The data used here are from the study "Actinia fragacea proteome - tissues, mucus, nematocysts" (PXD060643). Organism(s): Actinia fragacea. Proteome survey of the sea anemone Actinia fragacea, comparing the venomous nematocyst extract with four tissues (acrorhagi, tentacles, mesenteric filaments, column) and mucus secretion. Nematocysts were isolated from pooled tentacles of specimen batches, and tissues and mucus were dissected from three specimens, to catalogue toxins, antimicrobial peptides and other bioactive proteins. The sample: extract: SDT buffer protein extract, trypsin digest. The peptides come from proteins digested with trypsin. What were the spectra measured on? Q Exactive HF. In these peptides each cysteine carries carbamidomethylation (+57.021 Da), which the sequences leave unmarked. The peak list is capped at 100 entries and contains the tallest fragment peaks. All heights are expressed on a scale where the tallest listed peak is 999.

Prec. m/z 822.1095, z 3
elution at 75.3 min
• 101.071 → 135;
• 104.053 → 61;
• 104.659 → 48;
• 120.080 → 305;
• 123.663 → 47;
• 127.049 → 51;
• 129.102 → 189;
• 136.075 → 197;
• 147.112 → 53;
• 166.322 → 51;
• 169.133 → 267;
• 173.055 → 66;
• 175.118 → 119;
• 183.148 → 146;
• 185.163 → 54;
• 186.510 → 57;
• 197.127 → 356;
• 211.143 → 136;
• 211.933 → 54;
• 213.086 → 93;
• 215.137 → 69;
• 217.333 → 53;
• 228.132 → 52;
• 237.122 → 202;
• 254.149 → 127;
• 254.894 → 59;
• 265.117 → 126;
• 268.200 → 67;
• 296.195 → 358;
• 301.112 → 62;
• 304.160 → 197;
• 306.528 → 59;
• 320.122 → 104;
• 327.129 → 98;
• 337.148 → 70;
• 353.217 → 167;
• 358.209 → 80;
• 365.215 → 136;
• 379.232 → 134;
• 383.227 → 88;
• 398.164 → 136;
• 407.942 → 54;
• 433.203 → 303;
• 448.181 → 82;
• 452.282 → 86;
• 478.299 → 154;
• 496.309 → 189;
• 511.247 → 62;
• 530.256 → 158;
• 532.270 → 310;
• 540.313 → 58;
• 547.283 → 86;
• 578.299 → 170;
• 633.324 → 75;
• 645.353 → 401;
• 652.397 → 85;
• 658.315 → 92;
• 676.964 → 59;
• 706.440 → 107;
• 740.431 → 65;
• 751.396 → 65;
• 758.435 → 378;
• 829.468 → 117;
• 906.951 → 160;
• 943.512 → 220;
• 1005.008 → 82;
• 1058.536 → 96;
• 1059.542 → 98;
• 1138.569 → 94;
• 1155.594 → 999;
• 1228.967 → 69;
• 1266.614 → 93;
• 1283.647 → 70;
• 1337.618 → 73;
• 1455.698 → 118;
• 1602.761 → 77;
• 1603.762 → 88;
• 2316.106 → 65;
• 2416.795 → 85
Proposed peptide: GVPVVSLPLFGDQPDNALLVEER
Posterior probability: 99%
Chemical formula: C111H178N28O35; Precursor error: +2.3 ppm; Share of listed intensity explained: 75%; Backbone bonds with an ion: 17 of 22; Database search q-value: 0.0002; Protein match: UDP-glucuronosyltransferase 1-2-like isoform X1 (LOC116295243, A0A6P8I1Z0); Order not shown by the fragments: G1-P3, S6-L7, P8-L9, G11-D12
What each peak is: 1155.594: y10, 645.353: y5, 758.435: y6, 296.195: int(VPV), 197.127: int(VP), 532.270: y4, 120.080: imm F, 433.203: y3, 169.133: int(VP-CO), 943.512: y8, 304.160: y2, 496.309: int(PVVSL), 129.102: a2, 578.299: y10²⁺, 353.217: b4, 906.951: y16²⁺, 530.256: int(PLFGD), 183.148: int(LP-CO), 398.164: int(GDQP), 211.143: int(LP), 101.071: imm Q, 254.149: b3, 175.118: y1, 1455.698: y13, 829.468: y7, 320.122: int(FGD), 327.129: int(PDN), 1059.542: y9 M+1, 1058.536: y9, 1138.569: y10-NH3, 213.086: int(PD), 1266.614: y11-NH3, 658.315: int(PLFGDQ), 383.227: int(PVVS), 1603.762: y14 M+1, 452.282: b5, 652.397: b7, 448.181: int(FGDQ), 358.209: int(PLF), 1602.761: y14, 633.324: y11-H2O²⁺, 1283.647: y11, 173.055: int(GD), 740.431: y6-H2O, 301.112: int(GDQ), 511.247: int(PDNAL)